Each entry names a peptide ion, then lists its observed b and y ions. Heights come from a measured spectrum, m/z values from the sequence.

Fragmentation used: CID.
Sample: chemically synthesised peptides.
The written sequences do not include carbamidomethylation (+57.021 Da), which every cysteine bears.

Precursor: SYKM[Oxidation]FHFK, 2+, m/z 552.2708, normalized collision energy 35
-----
251.1026   100 b2
294.1812   440 y2
363.1756   20 y5^2+
379.1976   80 b3
405.6838   100 b6^2+
427.2231   999 y6^2+
431.2401   170 y3
479.2180   260 b7^2+
508.7548   290 y7^2+
526.2330   270 b4
578.3085   350 y4
673.3014   110 b5
725.3439   779 y5
810.3604   589 b6
853.4389   569 y6
957.4287   420 b7
-----

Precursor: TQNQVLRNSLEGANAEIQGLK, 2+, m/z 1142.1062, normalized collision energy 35
-----
445.2769   114 y4
472.2150   34 b4
558.3610   363 y5
565.2960   34 y11^2+
571.2834   23 b5
577.8174   11 b10^2+
642.3387   57 b11^2+
665.3541   23 y13^2+
670.8495   34 b12^2+
684.3675   102 b6
687.4036   159 y6
706.3680   23 b13^2+
722.3755   23 y14^2+
758.4407   204 y7
763.3895   34 b14^2+
798.9081   91 b15^2+
800.4261   34 y15^2+
840.4686   182 b7
856.9681   68 y16^2+
863.4294   114 b16^2+
872.4836   250 y8
906.5023   125 y17^2+
919.9714   68 b17^2+
943.5208   102 y9
954.5115   216 b8
970.5316   125 y18^2+
984.0007   114 b18^2+
1000.5422   693 y10
1012.5114   193 b19^2+
1027.5531   284 y19^2+
1041.5436   227 b9
1069.0535   136 b20^2+
1091.5824   170 y20^2+
1129.5848   238 y11
1154.6277   216 b10
1242.6688   91 y12
1283.6703   999 b11
1329.7009   193 y13
1340.6917   170 b12
1411.7288   386 b13
1443.7438   159 y14
1525.7717   284 b14
1596.8088   295 b15
1599.8448   79 y15
1712.9290   91 y16
1725.8514   624 b16
1811.9974   45 y17
1838.9355   454 b17
1966.9941   227 b18
-----

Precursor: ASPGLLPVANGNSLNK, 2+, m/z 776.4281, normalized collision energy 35
-----
426.2347   40 b5
539.3188   180 b6
632.3362   20 y6
697.3936   999 y14^2+
735.4399   20 b8
740.9095   20 y15^2+
746.3792   40 y7
806.4771   20 b9
817.4163   40 y8
1013.5374   709 y10
1126.6215   130 y11
-----

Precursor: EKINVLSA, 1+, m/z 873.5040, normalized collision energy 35
-----
371.2289   138 b3
485.2718   46 b4
503.2824   80 y5
584.3402   379 b5
616.3665   34 y6
697.4243   999 b6
744.4614   80 y7
784.4564   746 b7
-----

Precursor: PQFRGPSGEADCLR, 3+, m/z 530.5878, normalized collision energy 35
-----
175.1190   10 y1
226.1186   80 b2
288.2030   10 y2
317.6525   10 y5^2+
373.1870   10 b3
385.7008   30 b7^2+
414.2116   20 b8^2+
448.2337   120 y3
478.7329   80 b9^2+
502.7269   20 y9^2+
514.2514   40 b10^2+
563.2606   120 y4
571.7649   100 b11^2+
609.2882   40 y11^2+
634.2977   140 y5
683.3624   999 b6
708.3223   10 b13^2+
746.8517   519 y13^2+
763.3403   20 y6
770.3944   20 b7
820.3618   40 y7
827.4158   10 b8
907.3938   20 y8
-----

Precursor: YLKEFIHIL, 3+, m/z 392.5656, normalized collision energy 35
-----
132.1019   80 y1
245.1860   110 y2
267.6497   20 b4^2+
277.1547   150 b2
321.7023   60 y5^2+
341.1840   50 b5^2+
382.2449   130 y3
405.2496   20 b3
450.2711   569 y7^2+
466.2554   559 b7^2+
495.3289   200 y4
506.8131   999 y8^2+
522.7975   420 b8^2+
534.2922   40 b4
642.3973   30 y5
681.3607   10 b5
771.4399   30 y6
-----

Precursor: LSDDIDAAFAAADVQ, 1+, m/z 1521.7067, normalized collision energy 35
-----
544.2613   20 b5
659.2883   20 b6
721.3515   50 y7
730.3254   30 b7
792.3887   20 y8
801.3625   70 b8
863.4258   20 y9
948.4309   150 b9
1019.4680   210 b10
1090.5051   310 b11
1091.5367   20 y11
1161.5422   310 b12
1276.5692   460 b13
1321.5907   20 y13
1375.6376   999 b14
-----

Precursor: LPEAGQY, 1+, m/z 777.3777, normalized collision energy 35
-----
310.1397   40 y2
340.1867   180 b3
367.1612   20 y3
411.2238   180 b4
438.1983   60 y4
468.2453   150 b5
567.2409   40 y5
596.3038   999 b6
664.2937   460 y6
-----

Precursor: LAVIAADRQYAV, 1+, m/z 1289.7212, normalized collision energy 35
-----
397.2809   20 b4
539.3552   40 b6
636.3464   999 y5
654.3821   30 b7
751.3734   50 y6
810.4832   300 b8
822.4105   40 y7
893.4476   70 y8
938.5418   100 b9
1006.5316   60 y9
1101.6051   120 b10
1105.6000   40 y10
1172.6422   360 b11
1176.6372   50 y11
-----

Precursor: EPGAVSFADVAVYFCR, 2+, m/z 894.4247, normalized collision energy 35
-----
335.1496   80 y2
454.2296   50 b5
482.2180   320 y3
541.2617   20 b6
624.2975   30 y10^2+
645.2814   999 y4
667.8135   20 y11^2+
688.3301   50 b7
717.3477   20 y12^2+
744.3497   360 y5
752.8663   10 y13^2+
759.3672   559 b8
781.3770   90 y14^2+
815.3868   470 y6
829.9034   190 y15^2+
874.3941   80 b9
914.4553   150 y7
973.4625   70 b10
1029.4822   260 y8
1044.4996   70 b11
1100.5193   340 y9
1143.5681   110 b12
1247.5878   290 y10
1306.6313   50 b13
1334.6198   599 y11
1433.6882   100 y12
1453.6998   20 b14
1561.7468   10 y14
1613.7305   20 b15
-----

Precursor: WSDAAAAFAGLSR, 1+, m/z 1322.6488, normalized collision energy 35
-----
432.2565   10 y4
503.2936   20 y5
602.2569   10 b6
650.3621   10 y6
673.2940   20 b7
721.3992   20 y7
792.4363   20 y8
820.3624   20 b8
863.4734   20 y9
934.5105   999 y10
1049.5375   80 y11
1061.5051   10 b11
-----

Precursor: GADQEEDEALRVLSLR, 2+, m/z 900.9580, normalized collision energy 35
-----
375.2350   51 y3
464.3085   93 y8^2+
488.3191   72 y4
501.1940   10 b5
528.8298   566 y9^2+
586.3433   165 y10^2+
587.3875   144 y5
650.8646   206 y11^2+
715.3859   51 y12^2+
743.4886   21 y6
745.2635   41 b7
779.4152   999 y13^2+
836.9286   185 y14^2+
856.5727   41 y7
872.4472   72 y15^2+
874.3061   41 b8
927.6098   82 y8
1056.6523   165 y9
1058.4272   21 b10
1171.6793   21 y10
1214.5284   62 b11
1313.5968   31 b12
1426.6809   72 b13
1513.7129   31 b14
1626.7970   93 b15
-----

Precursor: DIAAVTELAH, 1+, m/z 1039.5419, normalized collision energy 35
-----
300.1554   20 b3
340.1979   130 y3
371.1925   110 b4
469.2405   100 y4
470.2609   220 b5
570.2882   260 y5
571.3086   110 b6
669.3566   170 y6
700.3512   539 b7
740.3937   180 y7
811.4308   180 y8
813.4352   809 b8
884.4724   999 b9
924.5149   310 y9
-----